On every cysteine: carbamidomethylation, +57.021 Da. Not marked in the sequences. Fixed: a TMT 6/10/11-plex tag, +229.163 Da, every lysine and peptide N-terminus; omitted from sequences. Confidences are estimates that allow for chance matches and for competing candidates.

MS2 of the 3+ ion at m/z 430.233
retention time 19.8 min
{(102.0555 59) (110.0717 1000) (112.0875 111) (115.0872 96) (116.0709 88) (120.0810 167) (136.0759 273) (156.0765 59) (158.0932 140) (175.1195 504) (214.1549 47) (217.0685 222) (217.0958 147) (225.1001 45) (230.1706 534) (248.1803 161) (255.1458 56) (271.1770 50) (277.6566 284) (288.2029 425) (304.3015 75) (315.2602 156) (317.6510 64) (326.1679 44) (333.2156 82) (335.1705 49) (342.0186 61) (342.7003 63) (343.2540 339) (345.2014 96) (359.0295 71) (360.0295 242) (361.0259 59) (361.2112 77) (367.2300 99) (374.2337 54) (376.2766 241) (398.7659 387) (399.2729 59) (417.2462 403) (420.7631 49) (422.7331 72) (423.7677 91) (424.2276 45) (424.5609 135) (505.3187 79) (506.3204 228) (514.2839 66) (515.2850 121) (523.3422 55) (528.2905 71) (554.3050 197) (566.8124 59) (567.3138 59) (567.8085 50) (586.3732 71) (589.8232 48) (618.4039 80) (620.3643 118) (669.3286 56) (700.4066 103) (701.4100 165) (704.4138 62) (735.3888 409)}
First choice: LYNN(+0.98)HEIR
How sure: 0.99
Chemical formula: C54[13C]4H90N15[15N]O17 | Monoisotopic mass: 1287.6774 Da | Bonds covered: 7 of 7 | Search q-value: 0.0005 | Protein: Heterogeneous nuclear ribonucleoprotein Q (Syncrip, Q7TP47) | Protein positions: 132-139 | Precursor neutral mass: 1287.677 Da | Stretches of unproven order: none
Fragment assignments: {"imm. H": 110.07, "tag ion": 230.17, "y1+": 175.12, "y2+": 288.20, "b4+": 735.39, "y3+": 417.25, "b1+": 343.25, "y4++": 277.66, "imm. Y": 136.08, "b2+": 506.32, "y4+": 554.31, "a1+": 315.26, "y1-NH3+": 158.09, "precursor-NH3+++": 424.56, "b3+": 620.36, "imm. R-NH3": 112.09, "imm. E": 102.06, "y5+": 669.33, "y2-NH3+": 271.18, "y5++": 335.17, "precursor-H2O+++": 424.23, "y5-H2O++": 326.17}

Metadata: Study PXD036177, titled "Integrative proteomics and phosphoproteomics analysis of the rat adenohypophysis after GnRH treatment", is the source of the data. This one is from Rattus norvegicus. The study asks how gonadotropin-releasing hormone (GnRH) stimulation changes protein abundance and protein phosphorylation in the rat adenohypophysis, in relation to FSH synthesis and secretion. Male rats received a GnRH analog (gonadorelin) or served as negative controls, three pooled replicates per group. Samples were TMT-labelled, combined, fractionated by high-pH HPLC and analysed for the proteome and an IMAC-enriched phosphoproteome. Experimental condition: material: adenohypophysis; multiplexed conditions: negative control and GnRH (gonadorelin) treated. The protein sample was treated with trypsin for digestion. The instrument was Q Exactive HF, and the fragmentation method was HCD.